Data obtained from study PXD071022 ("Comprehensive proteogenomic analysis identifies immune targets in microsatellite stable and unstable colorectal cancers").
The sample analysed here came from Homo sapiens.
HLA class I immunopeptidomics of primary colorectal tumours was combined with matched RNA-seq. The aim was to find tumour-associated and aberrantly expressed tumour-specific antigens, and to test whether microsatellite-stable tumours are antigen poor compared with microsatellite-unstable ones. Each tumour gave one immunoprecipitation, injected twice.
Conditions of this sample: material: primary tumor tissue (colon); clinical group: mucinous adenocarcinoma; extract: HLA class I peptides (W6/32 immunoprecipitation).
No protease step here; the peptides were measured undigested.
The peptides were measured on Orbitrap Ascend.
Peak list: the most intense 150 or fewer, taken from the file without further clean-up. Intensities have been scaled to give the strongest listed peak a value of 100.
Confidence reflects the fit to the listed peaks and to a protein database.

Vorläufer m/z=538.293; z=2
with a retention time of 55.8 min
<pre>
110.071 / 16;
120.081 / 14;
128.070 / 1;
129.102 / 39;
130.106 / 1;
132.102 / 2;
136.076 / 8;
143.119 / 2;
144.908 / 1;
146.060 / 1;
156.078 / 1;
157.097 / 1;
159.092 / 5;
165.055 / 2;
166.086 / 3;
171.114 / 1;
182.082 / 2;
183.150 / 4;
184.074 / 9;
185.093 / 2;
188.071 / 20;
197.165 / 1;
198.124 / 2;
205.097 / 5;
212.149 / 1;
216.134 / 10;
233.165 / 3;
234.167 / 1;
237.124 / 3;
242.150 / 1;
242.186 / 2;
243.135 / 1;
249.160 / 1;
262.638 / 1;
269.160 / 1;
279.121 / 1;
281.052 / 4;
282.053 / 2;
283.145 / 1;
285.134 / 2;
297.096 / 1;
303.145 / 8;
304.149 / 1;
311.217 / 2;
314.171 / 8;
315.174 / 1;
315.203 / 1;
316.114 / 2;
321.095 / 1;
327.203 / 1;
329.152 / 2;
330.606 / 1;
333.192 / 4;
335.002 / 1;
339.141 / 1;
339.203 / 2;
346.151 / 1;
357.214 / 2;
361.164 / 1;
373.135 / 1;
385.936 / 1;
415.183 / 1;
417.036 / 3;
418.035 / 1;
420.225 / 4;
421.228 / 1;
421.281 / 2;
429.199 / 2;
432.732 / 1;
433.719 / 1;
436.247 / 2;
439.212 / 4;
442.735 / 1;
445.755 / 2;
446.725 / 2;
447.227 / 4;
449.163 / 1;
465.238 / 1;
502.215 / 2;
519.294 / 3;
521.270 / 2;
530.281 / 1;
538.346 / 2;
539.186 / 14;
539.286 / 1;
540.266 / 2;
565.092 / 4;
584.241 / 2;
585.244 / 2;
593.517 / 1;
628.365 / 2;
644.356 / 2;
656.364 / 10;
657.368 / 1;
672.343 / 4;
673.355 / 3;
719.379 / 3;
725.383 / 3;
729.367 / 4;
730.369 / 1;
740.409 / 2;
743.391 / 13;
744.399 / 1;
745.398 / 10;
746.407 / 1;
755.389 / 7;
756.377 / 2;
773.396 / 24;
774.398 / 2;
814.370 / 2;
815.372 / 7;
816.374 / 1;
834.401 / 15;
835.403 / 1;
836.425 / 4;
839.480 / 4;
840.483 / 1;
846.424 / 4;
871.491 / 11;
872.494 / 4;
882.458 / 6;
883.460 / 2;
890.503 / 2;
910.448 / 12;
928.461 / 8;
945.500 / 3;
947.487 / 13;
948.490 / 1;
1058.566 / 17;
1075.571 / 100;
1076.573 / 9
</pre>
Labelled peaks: {"205.097": "y1 +W", "333.192": "y2 +K", "420.225": "y3 +S", "519.294": "y4 +V", "719.379": "y6 +AE", "834.401": "y7 +D", "947.487": "y8 +L", "242.186": "b2 +KL", "357.214": "b3 +D", "656.364": "b6 +AEV", "743.391": "b7 +S", "871.491": "b8 +K", "436.247": "b8 2+", "465.238": "y8-H2O 2+", "339.203": "b3-H2O", "540.266": "b5-NH3", "725.383": "b7-H2O", "628.365": "a6", "159.092": "immonium W", "421.228": "y3 13C", "657.368": "b6 13C", "744.399": "b7 13C", "835.403": "y7 13C", "872.494": "b8 13C", "948.490": "y8 13C"}
Best match: KLDAEVSKW
Assignment confidence: confident
Modified residues: none
Elemental formula: C49H78N12O15
Intensity explained: 18%
Bond coverage: 7 of 8
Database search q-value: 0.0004
Protein's organism: Homo sapiens
Neutral mass: 1074.571 Da